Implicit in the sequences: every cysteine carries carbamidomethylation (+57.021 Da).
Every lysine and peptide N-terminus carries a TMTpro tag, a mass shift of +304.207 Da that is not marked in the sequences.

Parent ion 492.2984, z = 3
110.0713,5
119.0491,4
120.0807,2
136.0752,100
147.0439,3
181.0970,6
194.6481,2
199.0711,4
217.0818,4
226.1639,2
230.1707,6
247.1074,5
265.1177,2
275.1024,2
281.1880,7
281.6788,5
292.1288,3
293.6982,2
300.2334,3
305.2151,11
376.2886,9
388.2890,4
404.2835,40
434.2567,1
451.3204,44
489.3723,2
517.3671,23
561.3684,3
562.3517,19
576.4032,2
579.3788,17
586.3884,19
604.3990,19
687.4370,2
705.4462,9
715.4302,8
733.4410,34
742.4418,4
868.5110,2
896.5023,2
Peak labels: 451.3204 y(1) +K; 226.1639 y(1)++; 579.3788 y(2) +Q; 742.4418 y(3) +Y; 404.2835 b(1) +V; 517.3671 b(2) +I; 604.3990 b(3) +S; 733.4410 b(4) +E; 896.5023 b(5) +Y; 561.3684 y(2)-H2O; 562.3517 y(2)-NH3; 281.6788 y(2)-NH3++; 586.3884 b(3)-H2O; 715.4302 b(4)-H2O; 376.2886 a(1); 489.3723 a(2); 576.4032 a(3); 705.4462 a(4); 868.5110 a(5); 199.0711 int(SE-H2O); 217.0818 int(SE); 292.1288 int(YQ); 136.0752 immonium Y; 305.2151 tag ion
Proposed peptides:
- VISEYQK 0.99
Chemical formula: C55[13C]14H113N11[15N]4O19 | Calculated monoisotopic mass: 1473.8688 Da | Backbone bonds with an ion: 6 of 6 | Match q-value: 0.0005 | Protein match: N-acetylneuraminate-9-phosphate synthase (NANS, Q9NR45) | Location: 199-205 | Organism: Homo sapiens | Residues whose order the peaks leave open: none

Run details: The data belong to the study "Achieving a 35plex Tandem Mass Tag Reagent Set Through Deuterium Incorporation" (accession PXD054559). Species of origin: Homo sapiens. Sample details: material: cells. The digest was prepared with trypsin. MS2 fragmentation method: HCD.